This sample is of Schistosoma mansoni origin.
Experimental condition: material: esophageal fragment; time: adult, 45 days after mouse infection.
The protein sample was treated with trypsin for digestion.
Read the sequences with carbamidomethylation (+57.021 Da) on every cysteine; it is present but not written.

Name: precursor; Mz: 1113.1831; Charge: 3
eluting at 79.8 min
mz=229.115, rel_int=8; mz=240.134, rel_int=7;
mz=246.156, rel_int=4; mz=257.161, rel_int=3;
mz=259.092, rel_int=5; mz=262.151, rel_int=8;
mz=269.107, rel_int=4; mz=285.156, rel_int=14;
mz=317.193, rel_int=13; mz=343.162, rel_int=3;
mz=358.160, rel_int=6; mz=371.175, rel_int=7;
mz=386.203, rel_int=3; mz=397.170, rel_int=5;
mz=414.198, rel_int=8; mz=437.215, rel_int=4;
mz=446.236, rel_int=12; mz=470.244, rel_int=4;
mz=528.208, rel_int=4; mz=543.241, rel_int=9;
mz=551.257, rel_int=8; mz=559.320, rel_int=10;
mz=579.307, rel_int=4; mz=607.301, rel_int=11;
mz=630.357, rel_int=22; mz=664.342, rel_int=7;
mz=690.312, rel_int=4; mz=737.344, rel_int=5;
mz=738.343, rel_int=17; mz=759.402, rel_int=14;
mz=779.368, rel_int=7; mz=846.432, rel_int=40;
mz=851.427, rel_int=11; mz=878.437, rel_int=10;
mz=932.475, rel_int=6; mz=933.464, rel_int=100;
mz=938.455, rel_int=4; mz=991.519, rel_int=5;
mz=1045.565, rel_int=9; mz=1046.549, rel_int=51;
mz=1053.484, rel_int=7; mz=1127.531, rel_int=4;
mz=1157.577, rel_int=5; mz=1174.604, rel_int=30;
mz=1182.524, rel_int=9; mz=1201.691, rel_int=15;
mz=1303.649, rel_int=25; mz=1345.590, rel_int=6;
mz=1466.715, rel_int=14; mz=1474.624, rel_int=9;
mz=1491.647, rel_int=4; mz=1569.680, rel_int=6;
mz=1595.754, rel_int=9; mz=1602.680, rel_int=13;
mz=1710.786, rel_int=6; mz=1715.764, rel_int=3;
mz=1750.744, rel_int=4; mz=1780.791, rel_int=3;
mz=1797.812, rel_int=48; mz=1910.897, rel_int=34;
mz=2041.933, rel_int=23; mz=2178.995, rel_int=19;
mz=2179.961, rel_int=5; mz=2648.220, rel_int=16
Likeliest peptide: ANVEEFPLCVHMISDEYEQLSSEALEAAR (confidence 0.99)
Formula: C143H221N37O51S2; Mass error: -0.1 ppm; Explained intensity: 77%; Backbone bonds with an ion: 22 of 28; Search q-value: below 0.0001; Order not fixed by the main ion series: A1-V3, P7-V10, A28-R29
Fragment assignments:
mz=229.115, rel_int=8, annotation=none; mz=240.134, rel_int=7, annotation=none;
mz=246.156, rel_int=4, annotation=y2; mz=257.161, rel_int=3, annotation=a3;
mz=259.092, rel_int=5, annotation=int EE; mz=262.151, rel_int=8, annotation=none;
mz=269.107, rel_int=4, annotation=int HM; mz=285.156, rel_int=14, annotation=b3;
mz=317.193, rel_int=13, annotation=y3; mz=343.162, rel_int=3, annotation=int NVE;
mz=358.160, rel_int=6, annotation=int VEE; mz=371.175, rel_int=7, annotation=int PLC;
mz=386.203, rel_int=3, annotation=a4; mz=397.170, rel_int=5, annotation=b4-NH3;
mz=414.198, rel_int=8, annotation=b4; mz=437.215, rel_int=4, annotation=none;
mz=446.236, rel_int=12, annotation=y4; mz=470.244, rel_int=4, annotation=int PLCV;
mz=528.208, rel_int=4, annotation=int CVHM; mz=543.241, rel_int=9, annotation=b5;
mz=551.257, rel_int=8, annotation=none; mz=559.320, rel_int=10, annotation=y5;
mz=579.307, rel_int=4, annotation=none; mz=607.301, rel_int=11, annotation=int PLCVH;
mz=630.357, rel_int=22, annotation=y6; mz=664.342, rel_int=7, annotation=none;
mz=690.312, rel_int=4, annotation=b6; mz=737.344, rel_int=5, annotation=none;
mz=738.343, rel_int=17, annotation=int PLCVHM; mz=759.402, rel_int=14, annotation=y7;
mz=779.368, rel_int=7, annotation=none; mz=846.432, rel_int=40, annotation=y8;
mz=851.427, rel_int=11, annotation=none; mz=878.437, rel_int=10, annotation=none;
mz=932.475, rel_int=6, annotation=none; mz=933.464, rel_int=100, annotation=y9;
mz=938.455, rel_int=4, annotation=none; mz=991.519, rel_int=5, annotation=none;
mz=1045.565, rel_int=9, annotation=none; mz=1046.549, rel_int=51, annotation=y10;
mz=1053.484, rel_int=7, annotation=none; mz=1127.531, rel_int=4, annotation=none;
mz=1157.577, rel_int=5, annotation=y11-NH3; mz=1174.604, rel_int=30, annotation=y11;
mz=1182.524, rel_int=9, annotation=none; mz=1201.691, rel_int=15, annotation=none;
mz=1303.649, rel_int=25, annotation=y12; mz=1345.590, rel_int=6, annotation=b23-H2O^2;
mz=1466.715, rel_int=14, annotation=y13; mz=1474.624, rel_int=9, annotation=none;
mz=1491.647, rel_int=4, annotation=none; mz=1569.680, rel_int=6, annotation=none;
mz=1595.754, rel_int=9, annotation=y14; mz=1602.680, rel_int=13, annotation=none;
mz=1710.786, rel_int=6, annotation=y15; mz=1715.764, rel_int=3, annotation=none;
mz=1750.744, rel_int=4, annotation=none; mz=1780.791, rel_int=3, annotation=y16-NH3;
mz=1797.812, rel_int=48, annotation=y16; mz=1910.897, rel_int=34, annotation=y17;
mz=2041.933, rel_int=23, annotation=y18; mz=2178.995, rel_int=19, annotation=y19;
mz=2179.961, rel_int=5, annotation=none; mz=2648.220, rel_int=16, annotation=y23